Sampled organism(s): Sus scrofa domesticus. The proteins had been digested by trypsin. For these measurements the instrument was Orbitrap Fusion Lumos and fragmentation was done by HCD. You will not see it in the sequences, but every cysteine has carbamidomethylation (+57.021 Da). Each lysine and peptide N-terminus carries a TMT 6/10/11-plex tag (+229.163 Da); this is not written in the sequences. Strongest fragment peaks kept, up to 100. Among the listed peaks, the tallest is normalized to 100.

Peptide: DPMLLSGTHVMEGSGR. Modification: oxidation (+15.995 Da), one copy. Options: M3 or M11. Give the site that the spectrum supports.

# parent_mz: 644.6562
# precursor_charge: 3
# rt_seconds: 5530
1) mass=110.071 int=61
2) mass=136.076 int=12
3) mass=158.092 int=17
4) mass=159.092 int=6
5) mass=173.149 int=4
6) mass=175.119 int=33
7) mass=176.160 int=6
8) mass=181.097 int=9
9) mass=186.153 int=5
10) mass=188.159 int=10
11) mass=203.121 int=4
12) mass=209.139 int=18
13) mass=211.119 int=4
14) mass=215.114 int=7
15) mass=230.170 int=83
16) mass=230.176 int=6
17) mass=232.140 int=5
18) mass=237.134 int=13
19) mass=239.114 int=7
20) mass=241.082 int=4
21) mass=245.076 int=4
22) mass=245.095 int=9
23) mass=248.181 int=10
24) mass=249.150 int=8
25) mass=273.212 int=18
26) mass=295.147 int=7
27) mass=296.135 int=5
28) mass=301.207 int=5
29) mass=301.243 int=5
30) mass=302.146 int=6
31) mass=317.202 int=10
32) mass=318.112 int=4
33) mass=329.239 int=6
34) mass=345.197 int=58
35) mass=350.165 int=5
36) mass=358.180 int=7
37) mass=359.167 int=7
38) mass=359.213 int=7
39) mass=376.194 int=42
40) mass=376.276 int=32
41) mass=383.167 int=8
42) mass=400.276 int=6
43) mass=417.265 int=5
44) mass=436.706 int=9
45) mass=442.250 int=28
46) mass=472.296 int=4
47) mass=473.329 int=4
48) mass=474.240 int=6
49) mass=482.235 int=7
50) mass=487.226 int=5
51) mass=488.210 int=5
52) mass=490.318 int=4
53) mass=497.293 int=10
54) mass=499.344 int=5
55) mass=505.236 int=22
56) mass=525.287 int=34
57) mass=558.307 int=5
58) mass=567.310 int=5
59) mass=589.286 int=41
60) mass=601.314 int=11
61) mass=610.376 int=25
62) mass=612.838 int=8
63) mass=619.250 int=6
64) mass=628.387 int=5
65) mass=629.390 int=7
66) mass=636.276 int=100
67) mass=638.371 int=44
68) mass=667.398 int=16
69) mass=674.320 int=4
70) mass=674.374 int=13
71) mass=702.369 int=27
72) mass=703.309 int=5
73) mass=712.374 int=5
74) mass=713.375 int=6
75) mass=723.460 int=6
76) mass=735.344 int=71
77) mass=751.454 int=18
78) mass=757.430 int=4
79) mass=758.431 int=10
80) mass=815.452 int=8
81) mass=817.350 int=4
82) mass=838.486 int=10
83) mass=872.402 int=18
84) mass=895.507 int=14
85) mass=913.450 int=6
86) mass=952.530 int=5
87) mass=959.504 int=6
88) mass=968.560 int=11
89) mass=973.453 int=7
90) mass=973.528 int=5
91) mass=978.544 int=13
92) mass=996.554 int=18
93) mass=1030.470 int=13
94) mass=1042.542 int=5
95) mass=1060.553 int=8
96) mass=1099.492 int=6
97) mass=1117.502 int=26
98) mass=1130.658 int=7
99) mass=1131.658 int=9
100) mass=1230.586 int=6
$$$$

The ion evidence from b3 at 589.286, y6 at 636.276 and y7 at 735.344 matches a modified M3 and not a modification on M11. Site: M3. Peptide: DPM(ox)LLSGTHVMEGSGR.

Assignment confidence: 0.99
Annotation: y1 at 175.119 | y2 at 232.140 | y4 at 376.194 | y5 at 505.236 | y6 at 636.276 | y7 at 735.344 | y8 at 872.402 | y8(2+) at 436.706 | y9 at 973.453 | y9(2+) at 487.226 | y10 at 1030.470 | y11 at 1117.502 | y12 at 1230.586 | b1 at 345.197 | b2 at 442.250 | b3 at 589.286 | b4 at 702.369 | b5 at 815.452 | b7 at 959.504 | b8 at 1060.553 | y1-NH3 at 158.092 | y2-NH3 at 215.114 | y3-NH3 at 302.146 | y4-H2O at 358.180 | y4-NH3 at 359.167 | y5-NH3 at 488.210 | y6-NH3 at 619.250 | y11-H2O at 1099.492 | b3-CH4SO at 525.287 | b4-CH4SO at 638.371 | b5-CH4SO at 751.454 | b6-CH4SO at 838.486 | b7-CH4SO at 895.507 | b8-CH4SO at 996.554 | b8-H2O at 1042.542 | a1 at 317.202 | a4 at 674.374 | internal HV-CO at 209.139 | internal TH-CO at 211.119 | internal HV at 237.134 | internal TH at 239.114 | internal PM(ox) at 245.095 | internal GTH at 296.135 | internal MEG at 318.112 | internal SGTH at 383.167 | imm. H at 110.071 | cleaved tag at 230.170